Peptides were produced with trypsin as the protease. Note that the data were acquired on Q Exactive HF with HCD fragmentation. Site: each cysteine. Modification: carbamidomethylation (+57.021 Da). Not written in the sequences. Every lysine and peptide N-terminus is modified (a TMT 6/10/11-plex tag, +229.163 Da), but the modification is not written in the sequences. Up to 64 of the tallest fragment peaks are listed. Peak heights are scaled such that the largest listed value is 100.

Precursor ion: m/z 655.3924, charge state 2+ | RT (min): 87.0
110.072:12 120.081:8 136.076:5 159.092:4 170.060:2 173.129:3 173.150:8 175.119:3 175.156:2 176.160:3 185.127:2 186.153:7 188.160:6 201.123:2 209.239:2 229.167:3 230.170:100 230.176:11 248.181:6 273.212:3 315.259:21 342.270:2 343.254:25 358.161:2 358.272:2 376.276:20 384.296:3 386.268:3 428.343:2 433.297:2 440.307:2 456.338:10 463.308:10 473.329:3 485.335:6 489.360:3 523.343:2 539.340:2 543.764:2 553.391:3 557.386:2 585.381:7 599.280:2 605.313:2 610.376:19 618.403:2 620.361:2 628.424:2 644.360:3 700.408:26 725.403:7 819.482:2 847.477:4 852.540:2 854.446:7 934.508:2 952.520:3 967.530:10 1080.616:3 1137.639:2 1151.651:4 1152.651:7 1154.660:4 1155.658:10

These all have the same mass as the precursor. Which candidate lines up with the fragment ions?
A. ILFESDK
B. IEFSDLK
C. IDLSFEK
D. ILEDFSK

Best fit: D
Tally of matched b and y ions: 7 for A, 5 for B, 4 for C and 12 for D.

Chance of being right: 99%
Peak annotations:
- y(1), 376.276
- y(2), 463.308
- y(3), 610.376
- y(4), 725.403
- y(5), 854.446
- y(6), 967.530
- b(1), 343.254
- b(2), 456.338
- b(3), 585.381
- b(4), 700.408
- b(5), 847.477
- b(6), 934.508
- a(1), 315.259
- a(2), 428.343
- a(3), 557.386
- a(5), 819.482
- internal LED, 358.161
- F immonium, 120.081
- intact tag, 230.170